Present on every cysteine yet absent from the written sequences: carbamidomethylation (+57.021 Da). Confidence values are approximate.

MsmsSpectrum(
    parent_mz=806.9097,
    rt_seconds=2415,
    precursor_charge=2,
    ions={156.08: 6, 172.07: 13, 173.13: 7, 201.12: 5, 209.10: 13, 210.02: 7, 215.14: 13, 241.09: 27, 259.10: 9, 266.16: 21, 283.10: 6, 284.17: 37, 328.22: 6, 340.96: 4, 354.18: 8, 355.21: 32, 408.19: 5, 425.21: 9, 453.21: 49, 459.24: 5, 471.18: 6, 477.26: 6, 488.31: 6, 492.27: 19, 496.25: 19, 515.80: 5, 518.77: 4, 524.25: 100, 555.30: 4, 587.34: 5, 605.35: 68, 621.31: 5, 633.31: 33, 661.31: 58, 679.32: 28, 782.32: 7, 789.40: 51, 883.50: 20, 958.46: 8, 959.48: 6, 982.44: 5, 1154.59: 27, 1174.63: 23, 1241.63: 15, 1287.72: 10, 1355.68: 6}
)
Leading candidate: NGSLSPVCFYDLIK
Estimated probability: 0.90
Other candidates: none close
Mods: only the fixed ones
Calculated mass: 1611.7967 Da
Precursor mass error: +5.1 ppm
Matched intensity: 14%
Bonds covered: 6 of 13
Order not fixed by the main ion series: N1-G2, P6-V7, C8-Y10, D11-K14
Fragment ions:
241.09,b3-H2O
1154.59,y9
1241.63,y10
172.07,b2
259.10,b3
958.46,y7
354.18,b4-H2O
488.31,y4
621.31,y10 2+

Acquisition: Experimental condition: organism: Plasmodium falciparum; strain: NF54; extract: streptavidin pull-down of biotinylated proteins; method: nanoLC-MS/MS Orbitrap Exploris 480 DDA positive mode. Digest: trypsin. The spectra were recorded with HCD fragmentation.